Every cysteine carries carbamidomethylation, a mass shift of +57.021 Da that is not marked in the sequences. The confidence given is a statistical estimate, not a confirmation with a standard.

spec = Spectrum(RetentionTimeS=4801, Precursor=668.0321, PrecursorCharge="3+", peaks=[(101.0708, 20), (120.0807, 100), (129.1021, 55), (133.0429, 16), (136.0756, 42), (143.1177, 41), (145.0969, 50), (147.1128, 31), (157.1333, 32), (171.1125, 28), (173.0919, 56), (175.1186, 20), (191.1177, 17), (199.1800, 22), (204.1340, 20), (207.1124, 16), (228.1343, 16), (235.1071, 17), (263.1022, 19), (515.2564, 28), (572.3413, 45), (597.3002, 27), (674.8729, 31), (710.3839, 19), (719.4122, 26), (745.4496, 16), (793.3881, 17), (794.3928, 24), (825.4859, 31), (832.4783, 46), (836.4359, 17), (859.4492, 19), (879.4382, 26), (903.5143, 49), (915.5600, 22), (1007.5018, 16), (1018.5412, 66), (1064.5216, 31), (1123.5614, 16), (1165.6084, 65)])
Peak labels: y1 = 147.1128, y5 = 572.3413, y6 = 719.4122, y7 = 879.4382, y9 = 1007.5018, y10 = 1064.5216, b9 = 825.4859, y1-H2O = 129.1021, y17-H2O++ = 836.4359, internal GLG = 228.1343, imm(Q) = 101.0708, imm(F) = 120.0807, imm(C(cam)) = 133.0429
First choice: KIADAGIVGLGGACFPTQVK - 0.90
Matched intensity: 34%; Cleavages seen: 7 of 19; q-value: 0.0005; Observed mass: 2001.074 Da; Residues the ladder does not order: K1-G9, G12-A13, P16-V19

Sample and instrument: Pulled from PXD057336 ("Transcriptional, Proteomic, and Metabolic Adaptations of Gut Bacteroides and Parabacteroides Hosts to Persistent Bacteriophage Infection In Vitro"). Digestion enzyme: trypsin. Mass spectrometer: Orbitrap Exploris 480. Fragmentation method: HCD.